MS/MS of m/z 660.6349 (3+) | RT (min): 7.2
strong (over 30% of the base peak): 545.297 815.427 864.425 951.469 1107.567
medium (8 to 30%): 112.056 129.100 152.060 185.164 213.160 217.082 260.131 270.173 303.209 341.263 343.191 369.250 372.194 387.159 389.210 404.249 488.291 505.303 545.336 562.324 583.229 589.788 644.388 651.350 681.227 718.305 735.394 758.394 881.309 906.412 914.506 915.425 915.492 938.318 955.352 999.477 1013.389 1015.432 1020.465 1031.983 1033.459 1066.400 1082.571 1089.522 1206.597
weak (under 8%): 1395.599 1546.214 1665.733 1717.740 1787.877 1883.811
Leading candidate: NC[Glutathione]SATVGQVGNVGVNQK
Estimated probability: 40%
Could also be: nothing close
Neutral mass: 1978.883 Da
Annotated peaks: 129.100 (y1-H2O), 372.194 (y3-NH3), 389.210 (y3), 488.291 (y4), 545.297 (y5), 815.427 (y8), 881.309 (b6), 914.506 (y9), 938.318 (b7), 1066.400 (b8), 1082.571 (y11-NH3)

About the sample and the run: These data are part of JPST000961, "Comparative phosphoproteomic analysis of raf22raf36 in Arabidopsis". The biological source of the sample is Arabidopsis thaliana. The protein sample was treated with trypsin for digestion. What were the spectra measured on? TripleTOF 5600.